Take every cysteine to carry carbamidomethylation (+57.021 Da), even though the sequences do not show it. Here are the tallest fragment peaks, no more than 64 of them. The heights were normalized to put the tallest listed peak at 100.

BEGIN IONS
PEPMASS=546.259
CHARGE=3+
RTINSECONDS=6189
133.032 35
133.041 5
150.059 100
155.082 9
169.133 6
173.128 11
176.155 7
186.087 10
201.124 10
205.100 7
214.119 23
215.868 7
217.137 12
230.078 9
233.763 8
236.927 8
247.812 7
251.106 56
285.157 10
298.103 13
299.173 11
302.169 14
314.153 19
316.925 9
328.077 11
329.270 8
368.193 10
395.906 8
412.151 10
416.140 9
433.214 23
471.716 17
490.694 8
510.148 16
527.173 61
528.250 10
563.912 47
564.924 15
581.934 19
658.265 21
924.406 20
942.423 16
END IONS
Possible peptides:
#1 EADNDIVNAIMSLTM | fairly confident, 90%
Modified residues: none
Formula: C67H113N17O26S2
Monoisotopic mass: 1635.7484 Da
Bond coverage: 4 of 14
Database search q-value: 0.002
Residues the ladder does not order: E1-I6, V7-A9, I10-L13
Interpreted peaks: 150.059 is y1 | 173.128 is internal SL-CO | 186.087 is internal NA | 201.124 is internal SL | 214.119 is internal VN | 230.078 is internal DN | 251.106 is y2 | 285.157 is internal VNA | 298.103 is b3-H2O | 299.173 is internal NAI | 302.169 is internal SLT | 412.151 is b4-H2O | 416.140 is internal ADND | 433.214 is y4-H2O | 527.173 is b5-H2O | 658.265 is b6 | 924.406 is b9-H2O | 942.423 is b9

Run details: Protein digestion was performed with trypsin. Fragmented using HCD.